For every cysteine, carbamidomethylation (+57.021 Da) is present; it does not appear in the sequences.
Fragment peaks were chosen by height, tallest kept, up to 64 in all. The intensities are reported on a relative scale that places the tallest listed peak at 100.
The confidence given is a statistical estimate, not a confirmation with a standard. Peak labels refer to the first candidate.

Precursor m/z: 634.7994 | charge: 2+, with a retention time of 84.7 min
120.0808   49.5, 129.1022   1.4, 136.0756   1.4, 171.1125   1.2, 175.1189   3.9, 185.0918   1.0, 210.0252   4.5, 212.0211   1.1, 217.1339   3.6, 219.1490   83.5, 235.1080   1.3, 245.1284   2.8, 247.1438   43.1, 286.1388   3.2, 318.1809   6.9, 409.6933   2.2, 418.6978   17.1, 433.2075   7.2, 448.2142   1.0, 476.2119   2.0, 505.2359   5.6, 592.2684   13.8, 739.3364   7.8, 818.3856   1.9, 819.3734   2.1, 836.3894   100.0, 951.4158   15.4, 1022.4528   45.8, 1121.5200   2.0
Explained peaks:
175.1189	y1+ +R
448.2142	y4+ +SGE
505.2359	y5+ +G
592.2684	y6+ +S
739.3364	y7+ +F
836.3894	y8+ +P
418.6978	y8++
951.4158	y9+ +D
476.2119	y9++
1022.4528	y10+ +A
1121.5200	y11+ +V
247.1438	b2+ +FV
318.1809	b3+ +A
433.2075	b4+ +D
818.3856	y8-H2O+
409.6933	y8-H2O++
219.1490	a2+
171.1125	internal VA
217.1339	internal PF-CO
235.1080	internal FS
245.1284	internal PF
286.1388	internal VAD
120.0808	imm(F)
First choice: FVADPFSGSGER
Confidence in the match: confident
Modifications: none
Chemical formula: C56H81N15O19
Calculated mass: 1267.5833 Da
Intensity explained: 97%
Backbone bonds with an ion: 9 of 11
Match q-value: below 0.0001
Source protein: Probable non-ribosomal peptide synthetase (PA2402, Q9I179)
Protein positions: 2349-2360
Order not fixed by the main ion series: S9-E11

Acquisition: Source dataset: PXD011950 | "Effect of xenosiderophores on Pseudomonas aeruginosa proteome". Organism of origin: Pseudomonas aeruginosa PAO1. Recorded for this sample: strain: PAO1; material: cell lysate; medium: iron-starvation medium. Enzymatic digestion was performed using trypsin. Mass spectrometer: Q Exactive.